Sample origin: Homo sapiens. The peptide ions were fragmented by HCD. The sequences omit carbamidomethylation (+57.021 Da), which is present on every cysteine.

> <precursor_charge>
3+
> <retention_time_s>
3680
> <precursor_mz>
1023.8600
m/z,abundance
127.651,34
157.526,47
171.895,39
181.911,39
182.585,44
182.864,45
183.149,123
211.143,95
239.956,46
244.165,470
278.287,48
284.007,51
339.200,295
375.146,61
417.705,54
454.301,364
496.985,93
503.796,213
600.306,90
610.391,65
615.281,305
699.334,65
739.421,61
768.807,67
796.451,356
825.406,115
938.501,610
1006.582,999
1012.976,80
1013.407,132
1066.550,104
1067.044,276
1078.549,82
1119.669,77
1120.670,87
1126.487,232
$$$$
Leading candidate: M(+15.99)EPLQPLLPSPSEQEEELPLGEGVPLPK
Estimated probability: 90%
Modifications: oxidation on M1; Calculated monoisotopic mass: 3068.5628 Da; Precursor mass error: -1.5 ppm; Bond coverage: 10 of 27; Source protein: FERM domain-containing protein 3 (FRMD3, A2A2Y4)
Fragment annotation:
183.15 → int PL-CO
211.14 → int PL
244.17 → y2
339.20 → int PLQ
454.30 → y4
503.80 → y10^2
610.39 → y6
615.28 → b5
739.42 → y7
796.45 → y8
825.41 → b7
938.50 → b8
1006.58 → y10
1066.55 → y20^2
1119.67 → y11
1120.67 → y11 isotope